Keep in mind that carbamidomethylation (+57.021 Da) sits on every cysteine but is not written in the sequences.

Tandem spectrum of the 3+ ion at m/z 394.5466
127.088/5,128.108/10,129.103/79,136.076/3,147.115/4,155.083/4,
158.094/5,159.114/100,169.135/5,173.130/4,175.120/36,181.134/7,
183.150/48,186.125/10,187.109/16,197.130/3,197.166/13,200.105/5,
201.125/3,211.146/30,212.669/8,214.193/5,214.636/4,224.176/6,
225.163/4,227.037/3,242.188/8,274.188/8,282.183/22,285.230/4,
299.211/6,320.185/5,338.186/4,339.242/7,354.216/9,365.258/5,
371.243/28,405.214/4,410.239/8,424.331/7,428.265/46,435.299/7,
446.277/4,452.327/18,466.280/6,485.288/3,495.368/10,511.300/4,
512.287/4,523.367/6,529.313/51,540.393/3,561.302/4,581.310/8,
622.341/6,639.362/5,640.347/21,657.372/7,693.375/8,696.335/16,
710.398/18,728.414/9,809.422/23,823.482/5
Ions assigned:
y1 +R 175.120
y2 +Y 338.186
y3 +K 466.280
y4 +D 581.310
y5 +D 696.335
y6 +L 809.422
y6(2+) 405.214
b2 +SV 187.109
y1-17 158.094
a2 159.114
imm Y 136.076
Leading candidate: SVSVLDDKYR
Reliability: 99%
Lower-ranked matches: none close
Chemical formula: C51H84N14O18
Matched intensity: 26%
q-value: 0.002
Observed mass: 1180.618 Da

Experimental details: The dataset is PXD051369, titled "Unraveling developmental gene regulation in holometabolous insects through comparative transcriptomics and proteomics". The sample was taken from Bombyx mori. Recorded for this sample: material: whole animal; time: egg, freshly laid (white); stage: egg. The sample was digested using trypsin. Recorded with HCD fragmentation (instrument: Orbitrap Exploris 480).